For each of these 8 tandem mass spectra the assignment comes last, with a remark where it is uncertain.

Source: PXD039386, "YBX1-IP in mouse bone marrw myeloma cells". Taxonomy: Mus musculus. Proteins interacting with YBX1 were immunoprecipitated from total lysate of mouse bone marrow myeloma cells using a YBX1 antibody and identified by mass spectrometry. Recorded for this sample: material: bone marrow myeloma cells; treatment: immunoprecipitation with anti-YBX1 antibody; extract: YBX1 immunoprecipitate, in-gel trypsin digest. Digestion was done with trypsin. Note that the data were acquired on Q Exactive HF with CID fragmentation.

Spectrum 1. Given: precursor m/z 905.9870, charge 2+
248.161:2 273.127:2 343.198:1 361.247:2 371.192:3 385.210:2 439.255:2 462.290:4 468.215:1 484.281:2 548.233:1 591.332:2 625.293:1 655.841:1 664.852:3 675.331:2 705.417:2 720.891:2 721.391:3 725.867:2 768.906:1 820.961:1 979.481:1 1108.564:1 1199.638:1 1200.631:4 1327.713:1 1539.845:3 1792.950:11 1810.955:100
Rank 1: GDVVLQSDH(cam)VIETLTK
Confidence: 0.60
Other possibilities: GDVVLQSD(cam)HVIETLTK (0.15)
The site of the modification is ambiguous.
Annotated peaks (top candidate):
248.161 2 y_2
273.127 2 none
343.198 1 a_4
361.247 2 y_3
371.192 3 b_4
385.210 2 none
439.255 2 none
462.290 4 y_4
468.215 1 none
484.281 2 b_5
548.233 1 none
591.332 2 y_5
625.293 1 none
655.841 1 y_11-NH3^2+
664.852 3 none
675.331 2 b_12^2+
705.417 2 none
720.891 2 y_12^2+
721.391 3 y_12^2+ isotope
725.867 2 b_13^2+
768.906 1 none
820.961 1 none
979.481 1 none
1108.564 1 none
1199.638 1 y_10
1200.631 4 none
1327.713 1 none
1539.845 3 y_13
1792.950 11 none
1810.955 100 parent

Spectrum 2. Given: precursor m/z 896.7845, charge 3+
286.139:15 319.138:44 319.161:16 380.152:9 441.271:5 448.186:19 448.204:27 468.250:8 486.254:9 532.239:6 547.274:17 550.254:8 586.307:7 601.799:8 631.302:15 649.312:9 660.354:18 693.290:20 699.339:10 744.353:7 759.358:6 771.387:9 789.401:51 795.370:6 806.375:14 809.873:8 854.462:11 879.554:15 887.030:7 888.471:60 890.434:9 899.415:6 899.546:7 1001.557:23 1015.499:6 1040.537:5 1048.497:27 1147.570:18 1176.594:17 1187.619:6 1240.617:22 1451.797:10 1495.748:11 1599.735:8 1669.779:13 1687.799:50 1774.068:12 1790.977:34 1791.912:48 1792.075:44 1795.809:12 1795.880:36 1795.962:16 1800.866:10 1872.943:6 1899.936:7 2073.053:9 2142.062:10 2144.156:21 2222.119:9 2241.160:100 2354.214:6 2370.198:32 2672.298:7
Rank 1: NGFEPASLKEEVGEEAIVELVEN(deam)GK
Confidence: 0.95
Annotated peaks:
286.139 15 EVG internal
319.138 44 b_3
319.161 16 y_3
380.152 9 none
441.271 5 VELV internal
448.186 19 b_4
448.204 27 y_4
468.250 8 none
486.254 9 KEEV internal
532.239 6 none
547.274 17 y_5
550.254 8 none
586.307 7 none
601.799 8 b_11^2+
631.302 15 none
649.312 9 none
660.354 18 y_6
693.290 20 none
699.339 10 none
744.353 7 b_14^2+
759.358 6 none
771.387 9 y_7-H2O
789.401 51 y_7
795.370 6 none
806.375 14 none
809.873 8 none
854.462 11 none
879.554 15 none
887.030 7 none
888.471 60 y_8
890.434 9 none
899.415 6 none
899.546 7 none
1001.557 23 y_9
1015.499 6 none
1040.537 5 none
1048.497 27 none
1147.570 18 none
1176.594 17 b_22-H2O^2+
1187.619 6 none
1240.617 22 none
1451.797 10 none
1495.748 11 none
1599.735 8 b_15-NH3
1669.779 13 b_16-H2O
1687.799 50 b_16
1774.068 12 none
1790.977 34 none
1791.912 48 none
1792.075 44 none
1795.809 12 none
1795.880 36 none
1795.962 16 none
1800.866 10 b_17
1872.943 6 y_17
1899.936 7 b_18
2073.053 9 y_19
2142.062 10 b_20
2144.156 21 none
2222.119 9 none
2241.160 100 b_21
2354.214 6 none
2370.198 32 b_22
2672.298 7 none

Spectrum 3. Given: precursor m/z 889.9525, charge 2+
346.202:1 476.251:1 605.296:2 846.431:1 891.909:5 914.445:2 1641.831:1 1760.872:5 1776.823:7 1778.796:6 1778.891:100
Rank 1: HAT(-h2o)ALEELSEQLEQAK
Confidence: 0.10
Other possibilities: HATALEELS(-h2o)EQLEQAK (0.10); HATALEELSE(-h2o)QLEQAK (0.05); HATALEELSEQLE(-h2o)QAK (0.05)
The site of the modification is ambiguous.
Annotated peaks (top candidate):
346.202 1 y_3
476.251 1 none
605.296 2 b_6
846.431 1 none
891.909 5 none
914.445 2 y_8-H2O
1641.831 1 y_15
1760.872 5 none
1776.823 7 none
1778.796 6 none
1778.891 100 parent

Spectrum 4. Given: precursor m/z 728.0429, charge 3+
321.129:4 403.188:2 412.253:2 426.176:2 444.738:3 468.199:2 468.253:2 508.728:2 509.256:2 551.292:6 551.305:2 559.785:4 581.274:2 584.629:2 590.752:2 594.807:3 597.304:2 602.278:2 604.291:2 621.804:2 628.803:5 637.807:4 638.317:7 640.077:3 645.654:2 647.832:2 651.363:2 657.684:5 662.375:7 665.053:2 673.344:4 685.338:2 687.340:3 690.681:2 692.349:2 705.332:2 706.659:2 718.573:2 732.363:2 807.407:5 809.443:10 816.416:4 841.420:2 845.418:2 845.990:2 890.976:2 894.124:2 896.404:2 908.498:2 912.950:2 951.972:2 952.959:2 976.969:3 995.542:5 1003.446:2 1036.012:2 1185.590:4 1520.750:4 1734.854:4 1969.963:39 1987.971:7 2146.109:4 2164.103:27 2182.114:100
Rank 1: LVSNHSLHETS(-h2o)SVFVDSLTK
Confidence: 0.75
Other possibilities: LVSNHSLHET(-h2o)SSVFVDSLTK (0.10)
The site of the modification is ambiguous.
Annotated peaks (top candidate):
321.129 4 none
403.188 2 none
412.253 2 none
426.176 2 SNHS internal
444.738 3 b_8^2+
468.199 2 none
468.253 2 none
508.728 2 none
509.256 2 b_9^2+
551.292 6 b_5
551.305 2 none
559.785 4 b_10^2+
581.274 2 none
584.629 2 none
590.752 2 none
594.807 3 none
597.304 2 none
602.278 2 none
604.291 2 none
621.804 2 none
628.803 5 b_12-H2O^2+
637.807 4 b_12^2+
638.317 7 b_6
640.077 3 none
645.654 2 none
647.832 2 y_12^2+
651.363 2 none
657.684 5 none
662.375 7 y_6
665.053 2 none
673.344 4 none
685.338 2 none
687.340 3 b_13^2+
690.681 2 none
692.349 2 none
705.332 2 none
706.659 2 none
718.573 2 none
732.363 2 none
807.407 5 y_15-H2O^2+
809.443 10 y_7
816.416 4 y_15^2+
841.420 2 none
845.418 2 none
845.990 2 none
890.976 2 none
894.124 2 none
896.404 2 none
908.498 2 y_8
912.950 2 none
951.972 2 none
952.959 2 none
976.969 3 y_18-NH3^2+
995.542 5 y_9
1003.446 2 none
1036.012 2 none
1185.590 4 none
1520.750 4 b_14
1734.854 4 b_16
1969.963 39 y_18
1987.971 7 none
2146.109 4 none
2164.103 27 none
2182.114 100 parent

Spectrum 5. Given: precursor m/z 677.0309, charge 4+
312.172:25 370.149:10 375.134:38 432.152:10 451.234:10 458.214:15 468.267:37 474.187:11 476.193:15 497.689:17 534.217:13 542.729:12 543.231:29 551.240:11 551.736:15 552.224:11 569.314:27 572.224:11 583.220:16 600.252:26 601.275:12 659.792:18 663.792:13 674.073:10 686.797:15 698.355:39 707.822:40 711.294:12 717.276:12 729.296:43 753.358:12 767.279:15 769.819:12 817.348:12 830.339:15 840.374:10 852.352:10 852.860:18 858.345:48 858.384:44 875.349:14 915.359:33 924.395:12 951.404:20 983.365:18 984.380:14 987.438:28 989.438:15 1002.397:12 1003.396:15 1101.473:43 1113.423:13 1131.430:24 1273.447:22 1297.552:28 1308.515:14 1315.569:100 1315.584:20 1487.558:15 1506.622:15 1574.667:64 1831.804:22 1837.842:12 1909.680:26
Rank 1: GYH(cam)ANEEGSEC(cam)VDVNEC(cam)ETGVHR
Confidence: 0.50
Other possibilities: (cam)-GYHANEEGSEC(cam)VDVNEC(cam)ETGVHR (0.10); GYHANE(cam)EGSEC(cam)VDVNEC(cam)ETGVHR (0.10)
The site of the modification is ambiguous.
Annotated peaks (top candidate):
312.172 25 y_2
370.149 10 none
375.134 38 C(cam)VD internal
432.152 10 none
451.234 10 y_4-NH3
458.214 15 none
468.267 37 y_4
474.187 11 none
476.193 15 none
497.689 17 none
534.217 13 none
542.729 12 y_9-NH3^2+
543.231 29 YH(cam)AN internal
551.240 11 y_9^2+
551.736 15 none
552.224 11 none
569.314 27 y_5
572.224 11 none
583.220 16 b_5-NH3
600.252 26 b_5
601.275 12 none
659.792 18 none
663.792 13 none
674.073 10 none
686.797 15 none
698.355 39 y_6
707.822 40 y_12^2+
711.294 12 b_6-H2O
717.276 12 none
729.296 43 b_6
753.358 12 none
767.279 15 none
769.819 12 none
817.348 12 none
830.339 15 a_7
840.374 10 y_7-H2O
852.352 10 y_14^2+
852.860 18 y_14^2+ isotope
858.345 48 b_7
858.384 44 y_7
875.349 14 none
915.359 33 b_8
924.395 12 y_16^2+
951.404 20 none
983.365 18 none
984.380 14 b_9-H2O
987.438 28 y_8
989.438 15 none
1002.397 12 b_9
1003.396 15 none
1101.473 43 y_9
1113.423 13 b_10-H2O
1131.430 24 b_10
1273.447 22 b_11-H2O
1297.552 28 y_11-H2O
1308.515 14 none
1315.569 100 y_11
1315.584 20 none
1487.558 15 b_13-H2O
1506.622 15 none
1574.667 64 y_13
1831.804 22 none
1837.842 12 none
1909.680 26 none

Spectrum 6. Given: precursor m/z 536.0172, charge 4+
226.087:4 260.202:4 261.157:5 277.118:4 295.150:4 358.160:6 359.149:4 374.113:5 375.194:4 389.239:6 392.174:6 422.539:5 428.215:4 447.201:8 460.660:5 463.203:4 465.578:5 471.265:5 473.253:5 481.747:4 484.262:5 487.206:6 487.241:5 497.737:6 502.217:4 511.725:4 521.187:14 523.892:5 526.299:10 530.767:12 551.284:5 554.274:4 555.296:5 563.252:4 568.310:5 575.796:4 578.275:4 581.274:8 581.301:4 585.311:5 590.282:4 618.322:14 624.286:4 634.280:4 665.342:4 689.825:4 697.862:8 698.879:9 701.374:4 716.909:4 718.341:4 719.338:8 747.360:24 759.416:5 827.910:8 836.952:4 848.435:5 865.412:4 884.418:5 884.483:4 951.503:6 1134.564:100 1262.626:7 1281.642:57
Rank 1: FIIDEELFGQTH(cam)QHELK
Confidence: 0.70
Annotated peaks:
226.087 4 none
260.202 4 y_2
261.157 5 b_2
277.118 4 none
295.150 4 none
358.160 6 IDE internal
359.149 4 none
374.113 5 none
375.194 4 none
389.239 6 y_3
392.174 6 none
422.539 5 none
428.215 4 none
447.201 8 none
460.660 5 none
463.203 4 none
465.578 5 y_11^3+
471.265 5 b_4-H2O
473.253 5 none
481.747 4 none
484.262 5 none
487.206 6 IDEE internal
487.241 5 none
497.737 6 none
502.217 4 none
511.725 4 none
521.187 14 none
523.892 5 none
526.299 10 y_4
530.767 12 y_8-NH3^2+
551.284 5 none
554.274 4 none
555.296 5 none
563.252 4 none
568.310 5 none
575.796 4 none
578.275 4 none
581.274 8 none
581.301 4 none
585.311 5 none
590.282 4 none
618.322 14 b_5
624.286 4 none
634.280 4 none
665.342 4 y_16^3+
689.825 4 none
697.862 8 y_11^2+
698.879 9 none
701.374 4 none
716.909 4 none
718.341 4 none
719.338 8 none
747.360 24 b_6
759.416 5 none
827.910 8 none
836.952 4 none
848.435 5 y_6
865.412 4 none
884.418 5 y_14^2+
884.483 4 none
951.503 6 none
1134.564 100 y_9
1262.626 7 none
1281.642 57 y_10

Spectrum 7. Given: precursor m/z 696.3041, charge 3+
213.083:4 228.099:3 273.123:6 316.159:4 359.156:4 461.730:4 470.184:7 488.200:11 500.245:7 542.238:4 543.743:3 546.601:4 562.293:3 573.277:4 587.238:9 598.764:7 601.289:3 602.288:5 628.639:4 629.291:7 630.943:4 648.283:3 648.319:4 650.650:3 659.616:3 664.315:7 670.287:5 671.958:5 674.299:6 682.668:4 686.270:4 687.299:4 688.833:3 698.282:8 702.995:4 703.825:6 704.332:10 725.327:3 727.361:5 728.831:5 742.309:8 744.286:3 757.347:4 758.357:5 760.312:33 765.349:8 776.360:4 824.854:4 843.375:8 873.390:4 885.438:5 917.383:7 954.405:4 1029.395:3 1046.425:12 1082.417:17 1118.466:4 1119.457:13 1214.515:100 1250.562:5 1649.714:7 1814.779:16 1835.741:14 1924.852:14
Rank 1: (cam)-SQEGTAEIPAEC(cam)QEEHSK
Confidence: 0.70
Annotated peaks:
213.083 4 none
228.099 3 none
273.123 6 b_2
316.159 4 none
359.156 4 EGTA internal
461.730 4 none
470.184 7 none
488.200 11 none
500.245 7 y_4
542.238 4 none
543.743 3 none
546.601 4 none
562.293 3 none
573.277 4 none
587.238 9 none
598.764 7 y_10-H2O^2+
601.289 3 none
602.288 5 none
628.639 4 none
629.291 7 y_5
630.943 4 none
648.283 3 none
648.319 4 none
650.650 3 none
659.616 3 none
664.315 7 none
670.287 5 none
671.958 5 none
674.299 6 none
682.668 4 none
686.270 4 none
687.299 4 none
688.833 3 none
698.282 8 none
702.995 4 none
703.825 6 none
704.332 10 none
725.327 3 none
727.361 5 none
728.831 5 y_12^2+
742.309 8 b_7-H2O
744.286 3 none
757.347 4 y_6
758.357 5 none
760.312 33 b_7
765.349 8 none
776.360 4 none
824.854 4 none
843.375 8 y_15^2+
873.390 4 b_8
885.438 5 none
917.383 7 y_7
954.405 4 none
1029.395 3 y_8-NH3
1046.425 12 y_8
1082.417 17 none
1118.466 4 none
1119.457 13 none
1214.515 100 y_10
1250.562 5 none
1649.714 7 none
1814.779 16 y_16
1835.741 14 b_16-H2O
1924.852 14 y_17-H2O

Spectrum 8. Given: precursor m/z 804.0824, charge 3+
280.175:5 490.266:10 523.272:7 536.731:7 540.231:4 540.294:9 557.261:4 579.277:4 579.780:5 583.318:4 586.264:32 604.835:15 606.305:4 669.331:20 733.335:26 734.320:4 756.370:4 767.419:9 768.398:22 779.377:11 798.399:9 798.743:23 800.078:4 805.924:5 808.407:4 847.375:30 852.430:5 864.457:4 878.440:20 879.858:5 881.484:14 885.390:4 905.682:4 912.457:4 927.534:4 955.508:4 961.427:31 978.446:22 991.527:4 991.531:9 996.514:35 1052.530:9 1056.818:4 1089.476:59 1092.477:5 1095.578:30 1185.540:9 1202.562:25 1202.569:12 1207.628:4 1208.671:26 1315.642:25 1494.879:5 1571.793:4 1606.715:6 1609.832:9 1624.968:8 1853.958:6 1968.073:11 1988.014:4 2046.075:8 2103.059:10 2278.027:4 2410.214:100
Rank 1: (cam)-HIDYFNNQIIVDLVEQQHK
Confidence: 0.45
Other possibilities: H(cam)IDYFNNQIIVDLVEQQHK (0.25)
The site of the modification is ambiguous.
Annotated peaks (top candidate):
280.175 5 a_2
490.266 10 none
523.272 7 y_4-NH3
536.731 7 b_8-NH3^2+
540.231 4 none
540.294 9 y_4
557.261 4 none
579.277 4 none
579.780 5 none
583.318 4 none
586.264 32 b_4
604.835 15 y_10^2+
606.305 4 none
669.331 20 y_5
733.335 26 b_5
734.320 4 none
756.370 4 b_12-H2O^2+
767.419 9 none
768.398 22 y_6
779.377 11 none
798.399 9 parent-NH3^3+
798.743 23 none
800.078 4 none
805.924 5 none
808.407 4 none
847.375 30 b_6
852.430 5 none
864.457 4 y_7-NH3
878.440 20 none
879.858 5 none
881.484 14 y_7
885.390 4 none
905.682 4 none
912.457 4 none
927.534 4 none
955.508 4 none
961.427 31 b_7
978.446 22 none
991.527 4 none
991.531 9 none
996.514 35 y_8
1052.530 9 none
1056.818 4 none
1089.476 59 b_8
1092.477 5 none
1095.578 30 y_9
1185.540 9 b_9-NH3
1202.562 25 b_9
1202.569 12 none
1207.628 4 none
1208.671 26 y_10
1315.642 25 b_10
1494.879 5 none
1571.793 4 none
1606.715 6 none
1609.832 9 none
1624.968 8 none
1853.958 6 none
1968.073 11 none
1988.014 4 y_16
2046.075 8 none
2103.059 10 y_17
2278.027 4 none
2410.214 100 parent